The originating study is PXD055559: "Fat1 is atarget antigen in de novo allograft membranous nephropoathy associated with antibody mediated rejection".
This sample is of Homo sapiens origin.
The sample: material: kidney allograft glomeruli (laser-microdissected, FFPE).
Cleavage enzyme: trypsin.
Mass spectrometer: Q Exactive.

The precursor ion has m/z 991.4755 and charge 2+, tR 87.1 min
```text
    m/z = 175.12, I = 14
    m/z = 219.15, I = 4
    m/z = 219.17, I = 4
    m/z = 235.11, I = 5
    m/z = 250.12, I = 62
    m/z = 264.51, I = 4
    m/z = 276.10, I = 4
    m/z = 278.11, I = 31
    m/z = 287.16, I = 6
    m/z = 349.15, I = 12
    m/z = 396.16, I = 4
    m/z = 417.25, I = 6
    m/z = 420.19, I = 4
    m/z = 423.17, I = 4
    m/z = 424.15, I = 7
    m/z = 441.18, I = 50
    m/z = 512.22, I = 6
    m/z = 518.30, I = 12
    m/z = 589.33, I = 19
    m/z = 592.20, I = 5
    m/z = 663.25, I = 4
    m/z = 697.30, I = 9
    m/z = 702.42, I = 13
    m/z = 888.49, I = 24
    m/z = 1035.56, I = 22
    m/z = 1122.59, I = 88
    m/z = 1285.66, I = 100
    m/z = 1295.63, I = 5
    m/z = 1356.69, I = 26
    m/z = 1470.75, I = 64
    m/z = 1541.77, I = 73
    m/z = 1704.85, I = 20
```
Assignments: y(1) +R = 175.12; y(3) +IE = 417.25; y(4) +T = 518.30; y(5) +A = 589.33; y(6) +L = 702.42; y(7) +W = 888.49; y(8) +F = 1035.56; y(9) +S = 1122.59; y(10) +Y = 1285.66; y(11) +A = 1356.69; y(12) +N = 1470.75; y(13) +A = 1541.77; y(14) +Y = 1704.85; b(2) +NY = 278.11; b(3) +Y = 441.18; b(4) +A = 512.22; b(6) +NA = 697.30; b(3)-H2O = 423.17; b(3)-NH3 = 424.15; a(2) = 250.12; internal-YAN = 349.15; internal-YANA = 420.19
Peptide: NYYANAYSFWLATIER, probability 0.99
Mods: none | Chemical formula: C94H128N22O26 | Bonds covered: 13 of 15 | Specificity: one end was not made by the enzyme | Residues whose order the peaks leave open: N1-Y2, I14-E15